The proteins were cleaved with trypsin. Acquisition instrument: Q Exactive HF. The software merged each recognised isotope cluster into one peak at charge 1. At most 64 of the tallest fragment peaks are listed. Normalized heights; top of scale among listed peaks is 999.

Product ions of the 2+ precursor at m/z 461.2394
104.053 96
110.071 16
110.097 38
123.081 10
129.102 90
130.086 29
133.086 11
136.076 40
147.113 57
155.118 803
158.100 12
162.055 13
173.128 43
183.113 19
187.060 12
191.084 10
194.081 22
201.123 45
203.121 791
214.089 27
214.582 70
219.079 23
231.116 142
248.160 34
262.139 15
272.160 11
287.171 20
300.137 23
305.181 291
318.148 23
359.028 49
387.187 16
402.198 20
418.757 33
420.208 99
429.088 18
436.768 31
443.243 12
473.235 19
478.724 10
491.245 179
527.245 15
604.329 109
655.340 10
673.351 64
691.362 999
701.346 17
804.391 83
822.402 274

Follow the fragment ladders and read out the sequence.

The neutral mass is 920.464 Da for the 2+ precursor at m/z 461.2394.

For the y series, read from the C-terminus and start from water plus a proton (19.018):
y1 147.113: +128.095 = K
y2 248.160: +101.047 = T
y3 305.181: +57.021 = G
y4 420.208: +115.027 = D
y5 491.245: +71.037 = A
y6 604.329: +113.084 = L/I
y7 691.362: +87.033 = S
y8 822.402: +131.040 = M
Spacing between the final y ion and MH+: 99.07 = V

In the b series, reading runs from the N-terminus and begins at a proton (1.007):
b2 231.116: +230.109 = possibly E + T, or M + V
b3 318.148: +87.032 = S

Matched to VMSLADGTK, 920.464 Da calc. Telling L from I takes more than these masses.

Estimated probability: 99%
Assignments: 104.053 = imm. M, 129.102 = y(1)-H2O+, 130.086 = y(1)-NH3+, 147.113 = y(1)+, 173.128 = int(SL-CO), 183.113 = int(SL-H2O), 191.084 = int(MS-CO), 201.123 = int(SL), 203.121 = a(2)+, 219.079 = int(MS), 231.116 = b(2)+, 248.160 = y(2)+, 272.160 = int(SLA), 287.171 = y(3)-H2O+, 300.137 = b(3)-H2O+, 305.181 = y(3)+, 318.148 = b(3)+, 387.187 = int(SLAD), 402.198 = y(4)-H2O+, 420.208 = y(4)+, 473.235 = y(5)-H2O+, 491.245 = y(5)+, 604.329 = y(6)+, 673.351 = y(7)-H2O+, 691.362 = y(7)+, 804.391 = y(8)-H2O+, 822.402 = y(8)+